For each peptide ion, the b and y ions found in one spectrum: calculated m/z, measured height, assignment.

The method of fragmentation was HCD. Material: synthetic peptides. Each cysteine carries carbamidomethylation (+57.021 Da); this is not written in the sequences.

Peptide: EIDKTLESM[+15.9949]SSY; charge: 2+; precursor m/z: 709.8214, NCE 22
BEGIN PEAKS
182.081(75) "y1"
243.134(28) "b2"
269.113(69) "y2"
356.145(46) "y3"
358.161(4) "b3"
458.735(3) "b8++"
486.256(12) "b4"
503.181(21) "y4"
532.252(20) "b9++"
575.768(18) "b10++"
587.304(22) "b5"
590.213(100) "y5"
619.284(23) "b11++"
700.388(42) "b6"
719.255(40) "y6"
829.430(97) "b7"
832.339(15) "y7"
916.462(20) "b8"
933.387(14) "y8"
1061.482(11) "y9"
1063.498(41) "b9"
1150.530(45) "b10"
1176.509(53) "y10"
1237.562(24) "b11"
END PEAKS

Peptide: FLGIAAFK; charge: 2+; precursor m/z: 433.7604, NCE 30
BEGIN PEAKS
147.113(8) "y1"
261.160(13) "b2"
294.181(20) "y2"
318.181(5) "b3"
360.226(2) "y7++"
365.218(11) "y3"
436.255(14) "y4"
549.340(3) "y5"
606.361(100) "y6"
719.445(21) "y7"
END PEAKS

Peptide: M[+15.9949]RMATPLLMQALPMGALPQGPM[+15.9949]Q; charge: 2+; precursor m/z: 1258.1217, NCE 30
BEGIN PEAKS
147.076(2) "y1"
294.112(4) "y2"
391.165(15) "y3"
448.186(26) "y4"
576.245(3) "y5"
607.269(7) "b5"
673.297(100) "y6"
786.381(9) "y7"
801.405(2) "b14++"
930.490(3) "b8"
1061.530(4) "b9"
1142.533(17) "y11"
1189.589(2) "b10"
1260.626(4) "b11"
1373.710(20) "b12"
1842.946(8) "b17"
END PEAKS

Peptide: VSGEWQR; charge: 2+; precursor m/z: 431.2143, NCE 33
BEGIN PEAKS
175.119(11) "y1"
187.108(13) "b2"
244.129(1) "b3"
303.178(4) "y2"
373.172(1) "b4"
381.680(1) "y6++"
489.257(23) "y3"
618.299(7) "y4"
675.321(59) "y5"
762.353(100) "y6"
END PEAKS

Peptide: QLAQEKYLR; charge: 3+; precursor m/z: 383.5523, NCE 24
BEGIN PEAKS
175.119(6) "y1"
226.137(1) "y3++"
242.150(1) "b2"
288.203(11) "y2"
290.184(6) "y4++"
313.187(3) "b3"
354.706(8) "y5++"
418.735(12) "y6++"
451.266(37) "y3"
454.253(100) "y7++"
510.795(13) "y8++"
579.361(11) "y4"
708.404(14) "y5"
836.462(1) "y6"
END PEAKS

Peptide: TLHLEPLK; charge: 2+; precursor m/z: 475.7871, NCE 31
BEGIN PEAKS
147.113(29) "y1"
215.139(6) "b2"
260.197(5) "y2"
297.666(2) "b5++"
346.192(7) "b6++"
352.198(27) "b3"
357.250(38) "y3"
368.721(100) "y6++"
425.263(11) "y7++"
465.282(8) "b4"
486.292(10) "y4"
594.325(20) "b5"
599.376(23) "y5"
691.377(6) "b6"
736.435(35) "y6"
804.461(4) "b7"
849.519(2) "y7"
END PEAKS

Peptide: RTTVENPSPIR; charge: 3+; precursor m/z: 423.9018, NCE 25
BEGIN PEAKS
175.119(12) "y1"
193.132(5) "y3++"
229.640(1) "b4++"
236.648(1) "y4++"
258.156(1) "b2"
285.174(59) "y5++"
288.203(2) "y2"
294.161(4) "b5++"
342.195(3) "y6++"
351.182(3) "b6++"
359.204(23) "b3"
385.256(100) "y3"
399.709(2) "b7++"
406.717(1) "y7++"
443.225(2) "b8++"
458.272(58) "b4"
472.288(41) "y4"
491.751(1) "b9++"
506.775(1) "y9++"
569.341(78) "y5"
587.315(70) "b5"
683.383(8) "y6"
701.358(76) "b6"
812.426(2) "y7"
885.442(1) "b8"
END PEAKS

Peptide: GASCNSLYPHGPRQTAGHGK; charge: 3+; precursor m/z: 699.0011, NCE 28
BEGIN PEAKS
129.066(2) "b2"
147.113(1) "y1"
204.134(1) "y2"
216.098(2) "b3"
376.129(1) "b4"
504.770(3) "y10++"
573.300(3) "y11++"
577.203(1) "b6"
621.826(33) "y12++"
690.288(6) "b7"
699.323(100) "b13++"
703.358(22) "y13++"
759.900(11) "y14++"
803.416(15) "y15++"
860.437(21) "y16++"
940.453(7) "y17++"
946.434(3) "b18++"
983.969(5) "y18++"
1008.533(1) "y10"
END PEAKS

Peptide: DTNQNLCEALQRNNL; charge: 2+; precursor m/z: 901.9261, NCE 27
BEGIN PEAKS
217.082(13) "b2"
459.183(28) "b4"
516.289(71) "y4"
573.226(18) "b5"
644.347(63) "y5"
686.310(37) "b6"
757.432(40) "y6"
957.511(44) "y8"
1046.421(12) "b9"
1117.542(100) "y9"
1230.626(30) "y10"
1344.669(23) "y11"
END PEAKS

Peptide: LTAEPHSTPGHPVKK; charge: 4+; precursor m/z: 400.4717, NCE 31
BEGIN PEAKS
147.113(20) "y1"
215.139(21) "b2"
236.168(22) "y4++"
275.208(26) "y2"
304.698(5) "y5++"
363.205(20) "y10+++"
374.276(7) "y3"
381.735(27) "y7++"
395.556(74) "y11+++"
432.259(5) "y8++"
462.249(17) "y13+++"
471.329(100) "y4"
475.775(11) "y9++"
495.932(19) "y14+++"
544.304(39) "y10++"
592.830(70) "y11++"
657.352(7) "y12++"
692.870(6) "y13++"
762.462(26) "y7"
863.510(8) "y8"
950.542(24) "y9"
END PEAKS

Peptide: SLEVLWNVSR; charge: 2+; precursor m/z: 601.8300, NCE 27
BEGIN PEAKS
175.119(5) "y1"
201.123(57) "b2"
262.151(12) "y2"
330.166(61) "b3"
331.174(5) "y5++"
361.219(8) "y3"
387.716(5) "y6++"
429.234(30) "b4"
475.262(32) "y4"
501.772(2) "y8++"
542.318(12) "b5"
558.314(2) "y9++"
661.342(100) "y5"
728.398(3) "b6"
774.426(86) "y6"
873.494(51) "y7"
941.509(2) "b8"
1002.537(55) "y8"
END PEAKS

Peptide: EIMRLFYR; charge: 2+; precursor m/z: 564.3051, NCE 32
BEGIN PEAKS
175.119(100) "y1"
243.134(21) "b2"
338.182(19) "y2"
377.722(4) "y5++"
443.242(14) "y6++"
485.251(32) "y3"
499.784(77) "y7++"
530.276(13) "b4"
598.335(52) "y4"
643.360(12) "b5"
790.428(29) "b6"
885.476(3) "y6"
953.491(48) "b7"
END PEAKS

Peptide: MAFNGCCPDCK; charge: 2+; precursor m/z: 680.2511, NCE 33
BEGIN PEAKS
147.113(15) "y1"
203.085(65) "b2"
307.143(67) "y2"
350.153(19) "b3"
420.146(2) "y6++"
422.170(9) "y3"
448.657(2) "y7++"
464.196(4) "b4"
505.678(4) "y8++"
519.223(100) "y4"
521.218(4) "b5"
579.212(3) "y9++"
679.254(34) "y5"
839.284(18) "y6"
896.306(67) "y7"
1010.349(58) "y8"
1157.417(29) "y9"
1228.454(12) "y10"
END PEAKS